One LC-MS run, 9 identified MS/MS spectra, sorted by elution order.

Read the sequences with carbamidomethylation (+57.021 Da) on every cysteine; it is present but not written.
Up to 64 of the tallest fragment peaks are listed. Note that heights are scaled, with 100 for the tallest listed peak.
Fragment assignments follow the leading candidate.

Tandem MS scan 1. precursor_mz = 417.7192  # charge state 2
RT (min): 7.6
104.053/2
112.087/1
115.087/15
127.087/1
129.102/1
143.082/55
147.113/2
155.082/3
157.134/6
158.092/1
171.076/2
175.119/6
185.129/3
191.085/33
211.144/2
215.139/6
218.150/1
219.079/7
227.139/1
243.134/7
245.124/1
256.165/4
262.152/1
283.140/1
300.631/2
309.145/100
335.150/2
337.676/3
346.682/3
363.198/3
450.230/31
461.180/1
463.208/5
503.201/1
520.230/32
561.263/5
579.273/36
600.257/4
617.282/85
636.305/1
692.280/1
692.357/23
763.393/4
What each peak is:
ion	m/z
y1	175.119
y2	262.152
y3	363.198
y4	450.230
y5	579.273
y6	692.357
y6 2+	346.682
y7	763.393
b2	143.082
b3	256.165
y1-NH3	158.092
y2-NH3	245.124
y5-H2O	561.263
y6-H2O 2+	337.676
a2	115.087
imm. R-NH3	112.087
ID: AALESTSR
Probability: 0.99
Other possibilities: -
Precursor mass error: -0.5 ppm
Explained intensity: 38%
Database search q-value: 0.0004
Observed mass: 833.424 Da

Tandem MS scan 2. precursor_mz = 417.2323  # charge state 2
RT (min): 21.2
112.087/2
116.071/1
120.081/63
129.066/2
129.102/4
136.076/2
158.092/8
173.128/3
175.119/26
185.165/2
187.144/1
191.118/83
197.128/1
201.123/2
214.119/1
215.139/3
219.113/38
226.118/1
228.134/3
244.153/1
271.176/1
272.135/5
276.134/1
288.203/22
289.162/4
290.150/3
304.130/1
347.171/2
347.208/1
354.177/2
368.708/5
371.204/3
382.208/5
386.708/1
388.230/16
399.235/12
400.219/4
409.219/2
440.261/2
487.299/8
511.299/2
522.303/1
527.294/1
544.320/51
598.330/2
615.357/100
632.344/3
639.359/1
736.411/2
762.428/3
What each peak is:
ion	m/z
y1	175.119
y2	289.162
y3	388.230
y4	487.299
y4 2+	244.153
y5	544.320
y6	615.357
y7	762.428
b2	219.113
b3	290.150
b4	347.171
y1-NH3	158.092
y3-NH3	371.204
y6-NH3	598.330
b6-H2O	527.294
a2	191.118
int. AG	129.066
int. VN	214.119
int. AGV	228.134
int. FAG	276.134
imm. R-NH3	112.087
imm. F	120.081
ID: AFAGVVNR
Probability: 0.90
Other possibilities: -
Precursor mass error: -6.6 ppm
Explained intensity: 82%
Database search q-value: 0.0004
Observed mass: 832.450 Da

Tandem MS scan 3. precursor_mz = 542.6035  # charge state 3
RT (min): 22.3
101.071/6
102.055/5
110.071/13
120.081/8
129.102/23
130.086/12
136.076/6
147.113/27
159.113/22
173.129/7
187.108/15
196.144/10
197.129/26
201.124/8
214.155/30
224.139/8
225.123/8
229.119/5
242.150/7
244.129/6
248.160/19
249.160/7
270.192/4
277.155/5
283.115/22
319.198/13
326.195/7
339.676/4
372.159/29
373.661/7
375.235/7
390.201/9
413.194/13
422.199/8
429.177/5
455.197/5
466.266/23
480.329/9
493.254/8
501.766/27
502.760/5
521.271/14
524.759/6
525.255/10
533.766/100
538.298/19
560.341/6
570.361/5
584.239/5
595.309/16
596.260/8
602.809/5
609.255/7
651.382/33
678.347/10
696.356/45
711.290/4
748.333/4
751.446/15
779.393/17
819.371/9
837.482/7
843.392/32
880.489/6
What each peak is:
ion	m/z
y1	147.113
y5	609.255
y6 2+	373.661
b2	270.192
b4	480.329
b7	751.446
b8	880.489
y1-H2O	129.102
y1-NH3	130.086
y7-H2O 2+	429.177
parent-CH4SO 3+	521.271
imm. E	102.055
imm. H	110.071
ID: RIPIVGDEHADM[+15.9949]EK
Probability: 0.90
Other possibilities: -
Precursor mass error: +0.5 ppm
Explained intensity: 17%
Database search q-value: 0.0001
Observed mass: 1624.789 Da
Likely also present: QIM[+15.9949]TEFATK/2 at m/z 542.77, with b2 242.150, y2 248.160, y3 319.198, y4 466.266, y5 595.309, y6 696.356, y7 843.392

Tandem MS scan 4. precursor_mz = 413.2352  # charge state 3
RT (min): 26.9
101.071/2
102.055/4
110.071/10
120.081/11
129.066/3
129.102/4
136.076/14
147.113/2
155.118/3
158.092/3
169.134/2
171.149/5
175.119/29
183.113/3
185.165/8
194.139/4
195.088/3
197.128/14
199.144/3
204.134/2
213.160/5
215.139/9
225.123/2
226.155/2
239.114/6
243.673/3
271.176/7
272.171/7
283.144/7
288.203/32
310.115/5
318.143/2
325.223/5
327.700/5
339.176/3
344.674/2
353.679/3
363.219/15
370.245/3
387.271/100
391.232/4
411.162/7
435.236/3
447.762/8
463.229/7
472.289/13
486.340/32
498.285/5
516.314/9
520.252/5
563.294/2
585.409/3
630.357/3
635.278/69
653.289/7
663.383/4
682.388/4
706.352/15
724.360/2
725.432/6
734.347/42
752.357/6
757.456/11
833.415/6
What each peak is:
ion	m/z
y1	175.119
y2	288.203
y3	387.271
y3 2+	194.139
y4	486.340
y4 2+	243.673
y5	585.409
y7	757.456
y8 2+	447.762
y9 2+	498.285
b6	653.289
b7	752.357
y1-NH3	158.092
y2-NH3	271.176
y3-NH3	370.245
b2-H2O	225.123
b4-H2O	463.229
b5-H2O	520.252
b6-H2O	635.278
b6-H2O 2+	318.143
b7-H2O	734.347
b8-H2O	833.415
a1	102.055
a2	215.139
a7	724.360
int. VV-CO	171.149
int. VI-CO	185.165
int. HG	195.088
int. VV	199.144
int. VI	213.160
int. TH	239.114
int. HGD	310.115
int. THGD	411.162
imm. H	110.071
ID: EITHGDVVVIR
Probability: 0.99
Other possibilities: -
Precursor mass error: +0.9 ppm
Explained intensity: 73%
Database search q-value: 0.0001
Observed mass: 1236.684 Da

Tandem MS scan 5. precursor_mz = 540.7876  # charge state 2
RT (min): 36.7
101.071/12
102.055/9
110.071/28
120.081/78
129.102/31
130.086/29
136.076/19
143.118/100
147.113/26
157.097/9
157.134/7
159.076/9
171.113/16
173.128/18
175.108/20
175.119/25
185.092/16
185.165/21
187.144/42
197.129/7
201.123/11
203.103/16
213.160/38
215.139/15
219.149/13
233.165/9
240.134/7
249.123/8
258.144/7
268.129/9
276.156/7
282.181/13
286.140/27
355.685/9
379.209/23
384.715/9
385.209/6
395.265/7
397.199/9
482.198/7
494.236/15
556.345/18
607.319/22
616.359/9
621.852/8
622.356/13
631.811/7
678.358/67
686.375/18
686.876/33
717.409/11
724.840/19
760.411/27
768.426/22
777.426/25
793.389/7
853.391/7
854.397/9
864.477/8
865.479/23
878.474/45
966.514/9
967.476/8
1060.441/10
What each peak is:
ion	m/z
y1	175.119
y3	379.209
y4	494.236
y5	607.319
y6	678.358
y7	777.426
y8	878.474
b2	203.103
b2-H2O	185.092
b3-H2O	286.140
b4-H2O	385.209
a2	175.108
a3	276.156
imm. F	120.081
ID: TTTVALDFGR
Probability: 0.99
Other possibilities: -
Precursor mass error: -0.4 ppm
Explained intensity: 32%
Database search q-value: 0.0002
Observed mass: 1079.561 Da

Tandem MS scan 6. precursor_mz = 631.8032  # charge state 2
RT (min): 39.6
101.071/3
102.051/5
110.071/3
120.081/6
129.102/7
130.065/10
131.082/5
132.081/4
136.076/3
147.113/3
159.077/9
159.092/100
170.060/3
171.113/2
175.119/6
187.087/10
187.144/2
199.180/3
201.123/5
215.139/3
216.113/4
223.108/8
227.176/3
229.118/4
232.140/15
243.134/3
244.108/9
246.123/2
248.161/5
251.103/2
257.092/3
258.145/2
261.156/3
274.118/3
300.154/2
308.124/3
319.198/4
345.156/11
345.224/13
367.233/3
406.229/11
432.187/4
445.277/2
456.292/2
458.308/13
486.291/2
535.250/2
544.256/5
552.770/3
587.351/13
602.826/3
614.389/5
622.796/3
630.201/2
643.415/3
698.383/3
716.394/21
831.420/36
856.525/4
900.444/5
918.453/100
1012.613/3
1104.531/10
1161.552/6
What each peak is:
ion	m/z
y1	175.119
y2	232.140
y3	345.224
y4	458.308
y5	587.351
y6	716.394
y7	831.420
y8	918.453
y9	1104.531
y9 2+	552.770
y10	1161.552
b2	159.077
b3	345.156
b4	432.187
y6-H2O	698.383
y8-H2O	900.444
y9-NH3 2+	544.256
a2	131.082
parent-H2O 2+	622.796
int. LG	171.113
int. IL-CO	199.180
int. EI-CO	215.139
int. GW-CO	216.113
int. IL	227.176
int. EI	243.134
int. GW	244.108
int. WS-CO	246.123
int. WS	274.118
imm. W	159.092
ID: TGWSDEEILGR
Probability: 0.99
Other possibilities: -
Precursor mass error: -1.6 ppm
Explained intensity: 75%
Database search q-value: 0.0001
Observed mass: 1261.592 Da

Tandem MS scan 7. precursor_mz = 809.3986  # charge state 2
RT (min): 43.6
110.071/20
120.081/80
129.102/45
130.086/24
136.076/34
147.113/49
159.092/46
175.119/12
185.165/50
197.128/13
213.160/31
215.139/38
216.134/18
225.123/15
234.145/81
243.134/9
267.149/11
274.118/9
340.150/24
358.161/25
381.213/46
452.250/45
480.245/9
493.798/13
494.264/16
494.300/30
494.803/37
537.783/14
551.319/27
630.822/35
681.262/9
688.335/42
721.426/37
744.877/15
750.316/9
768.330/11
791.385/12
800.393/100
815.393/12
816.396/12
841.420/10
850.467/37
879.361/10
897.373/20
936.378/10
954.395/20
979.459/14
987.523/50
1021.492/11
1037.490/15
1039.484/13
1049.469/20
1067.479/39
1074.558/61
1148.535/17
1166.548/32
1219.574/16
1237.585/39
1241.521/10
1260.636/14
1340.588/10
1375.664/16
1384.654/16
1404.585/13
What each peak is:
ion	m/z
y1	147.113
y2	234.145
y3	381.213
y4	452.250
y5	551.319
y7	721.426
y8	850.467
y9	987.523
y9 2+	494.264
y10	1074.558
y10 2+	537.783
y11	1260.636
y11 2+	630.822
y12	1375.664
y12 2+	688.335
y13 2+	744.877
b2	243.134
b3	358.161
b6	768.330
b7	897.373
b8	954.395
b9	1067.479
b10	1166.548
b11	1237.585
b12	1384.654
y1-H2O	129.102
y1-NH3	130.086
y2-H2O	216.134
b2-H2O	225.123
b3-H2O	340.150
b6-H2O	750.316
b7-H2O	879.361
b8-H2O	936.378
b9-H2O	1049.469
b10-H2O	1148.535
b11-H2O	1219.574
a2	215.139
a9	1039.484
parent-H2O 2+	800.393
int. IV-CO	185.165
int. IV	213.160
int. WS	274.118
imm. H	110.071
imm. F	120.081
imm. W	159.092
ID: ELDWSHEGIVAFSK
Probability: 0.99
Other possibilities: -
Precursor mass error: -0.5 ppm
Explained intensity: 83%
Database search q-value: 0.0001
Observed mass: 1616.783 Da

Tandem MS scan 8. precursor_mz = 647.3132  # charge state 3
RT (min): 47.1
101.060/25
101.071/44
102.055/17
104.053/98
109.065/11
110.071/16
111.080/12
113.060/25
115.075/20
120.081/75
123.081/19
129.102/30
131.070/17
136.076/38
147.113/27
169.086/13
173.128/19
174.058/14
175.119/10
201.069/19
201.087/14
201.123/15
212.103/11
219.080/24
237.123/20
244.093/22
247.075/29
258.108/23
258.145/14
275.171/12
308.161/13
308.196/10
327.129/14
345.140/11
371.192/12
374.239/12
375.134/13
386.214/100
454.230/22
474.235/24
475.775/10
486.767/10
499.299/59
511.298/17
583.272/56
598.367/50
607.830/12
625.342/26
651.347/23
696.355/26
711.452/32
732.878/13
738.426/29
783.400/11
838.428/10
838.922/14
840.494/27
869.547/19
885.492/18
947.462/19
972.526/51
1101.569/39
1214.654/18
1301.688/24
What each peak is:
ion	m/z
y1	147.113
y2	275.171
y3	374.239
y4	511.298
y5	625.342
y6	738.426
y7	885.492
y8	972.526
y8 2+	486.767
y9	1101.569
y10	1214.654
y10 2+	607.830
y11	1301.688
y11 2+	651.347
y12 2+	732.878
y13 2+	783.400
b2	247.075
b3	375.134
y1-H2O	129.102
y2-NH3	258.145
y14-H2O 2+	838.428
y14-NH3 2+	838.922
a2	219.080
int. SL-CO	173.128
int. SL	201.123
int. DQ	244.093
int. DQT-H2O	327.129
int. DQT	345.140
imm. Q	101.071
imm. E	102.055
imm. M	104.053
imm. H	110.071
imm. F	120.081
imm. Y	136.076
ID: MDQTYSLESFLNHVQK
Probability: 0.99
Other possibilities: -
Precursor mass error: +1.7 ppm
Explained intensity: 54%
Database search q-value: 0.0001
Observed mass: 1938.918 Da

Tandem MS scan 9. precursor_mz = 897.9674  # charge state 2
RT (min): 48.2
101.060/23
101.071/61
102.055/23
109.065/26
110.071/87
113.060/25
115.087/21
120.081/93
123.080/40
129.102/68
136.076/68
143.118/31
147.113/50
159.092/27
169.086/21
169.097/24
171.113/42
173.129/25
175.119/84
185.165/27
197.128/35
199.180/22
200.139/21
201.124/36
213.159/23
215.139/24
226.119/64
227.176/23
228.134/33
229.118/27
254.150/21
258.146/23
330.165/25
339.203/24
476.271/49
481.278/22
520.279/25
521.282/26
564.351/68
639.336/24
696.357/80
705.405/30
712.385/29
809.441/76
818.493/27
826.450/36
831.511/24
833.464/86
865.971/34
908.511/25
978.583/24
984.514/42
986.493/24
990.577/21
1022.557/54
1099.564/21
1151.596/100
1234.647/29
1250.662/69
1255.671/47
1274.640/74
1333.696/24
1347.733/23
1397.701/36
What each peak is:
ion	m/z
y1	147.113
y4	476.271
y5	639.336
y6	696.357
y7	809.441
y8	908.511
y9	1022.557
y10	1151.596
y11	1250.662
y12	1397.701
b10	986.493
y2-H2O	258.146
y12-CH4SO	1333.696
b6-CH4SO	481.278
b13-CH4SO	1255.671
a2	129.102
parent-CH4SO 2+	865.971
int. GLG	228.134
int. SLE	330.165
imm. E	102.055
imm. Y	136.076
ID: VGLGAM[+15.9949]VENVLGYSLEK
Probability: 0.99
Other possibilities: -
Precursor mass error: -1.7 ppm
Explained intensity: 38%
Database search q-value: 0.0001
Observed mass: 1793.920 Da

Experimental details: Digestion of the proteins employed trypsin. Precursors were fragmented using HCD; instrument: Orbitrap Exploris 480.